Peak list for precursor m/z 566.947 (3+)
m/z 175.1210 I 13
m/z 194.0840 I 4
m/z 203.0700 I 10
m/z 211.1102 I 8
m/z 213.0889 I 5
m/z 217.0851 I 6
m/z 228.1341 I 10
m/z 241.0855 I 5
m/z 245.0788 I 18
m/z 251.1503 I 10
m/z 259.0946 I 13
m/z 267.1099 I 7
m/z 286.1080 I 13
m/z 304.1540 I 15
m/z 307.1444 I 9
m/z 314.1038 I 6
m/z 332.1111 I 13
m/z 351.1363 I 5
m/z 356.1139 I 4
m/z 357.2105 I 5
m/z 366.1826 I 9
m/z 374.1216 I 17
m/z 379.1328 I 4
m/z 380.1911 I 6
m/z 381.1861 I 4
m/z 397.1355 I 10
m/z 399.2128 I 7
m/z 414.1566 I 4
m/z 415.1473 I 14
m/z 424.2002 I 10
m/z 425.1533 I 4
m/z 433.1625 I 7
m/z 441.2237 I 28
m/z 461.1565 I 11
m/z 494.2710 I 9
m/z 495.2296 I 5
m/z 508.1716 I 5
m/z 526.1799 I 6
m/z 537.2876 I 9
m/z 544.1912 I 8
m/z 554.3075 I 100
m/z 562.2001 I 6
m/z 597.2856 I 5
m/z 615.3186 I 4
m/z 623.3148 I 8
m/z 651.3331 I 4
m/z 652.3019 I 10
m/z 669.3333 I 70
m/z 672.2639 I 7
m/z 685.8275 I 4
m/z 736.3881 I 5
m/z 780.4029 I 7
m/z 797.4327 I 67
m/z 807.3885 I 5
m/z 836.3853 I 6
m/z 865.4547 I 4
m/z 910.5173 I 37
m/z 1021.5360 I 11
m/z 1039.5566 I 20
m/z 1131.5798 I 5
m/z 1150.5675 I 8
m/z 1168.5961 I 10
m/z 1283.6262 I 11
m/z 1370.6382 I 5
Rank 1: VQTSDEEIKDLHER
Probability correct: 0.99
Molecular formula: C70H115N21O28
Theoretical neutral mass: 1697.8220 Da
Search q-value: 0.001
Taxon: Sparus aurata
Order not fixed by the main ion series: V1-Q2
Labelled peaks:
y1+ 175.1210
internal-SD 203.0700
b2-NH3+ 211.1102
internal-DE-CO 217.0851
b2+ 228.1341
internal-EE-H2O 241.0855
internal-DE 245.0788
internal-LH 251.1503
internal-EE 259.0946
internal-HE 267.1099
y2+ 304.1540
internal-SDE-H2O 314.1038
internal-SDE 332.1111
internal-DEE-H2O 356.1139
internal-IKD 357.2105
internal-DLH 366.1826
internal-DEE 374.1216
internal-LHE 380.1911
y6++ 399.2128
y3-NH3+ 424.2002
internal-TSDE 433.1625
y3+ 441.2237
internal-SDEE 461.1565
internal-KDLH 494.2710
y4-NH3+ 537.2876
y4+ 554.3075
y5-H2O+ 651.3331
y5-NH3+ 652.3019
y5+ 669.3333
y11++ 685.8275
y6-NH3+ 780.4029
y6+ 797.4327
y7+ 910.5173
y8-H2O+ 1021.5360
y8+ 1039.5566
y9-H2O+ 1150.5675
y9+ 1168.5961
y10+ 1283.6262
y11+ 1370.6382

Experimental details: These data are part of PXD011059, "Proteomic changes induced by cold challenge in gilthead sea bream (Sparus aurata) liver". Sample species: Sparus aurata. The sample: material: liver (pool of three fish); time: t1 (end of 4-week cooling to 11 °C); medium: experimental feed formulation; setting: recirculating aquaculture system tanks; extract: urea/thiourea/CHAPS protein extract, filter-aided tryptic digest. Digestion protease: trypsin. Acquired on Q-Tof Ultima.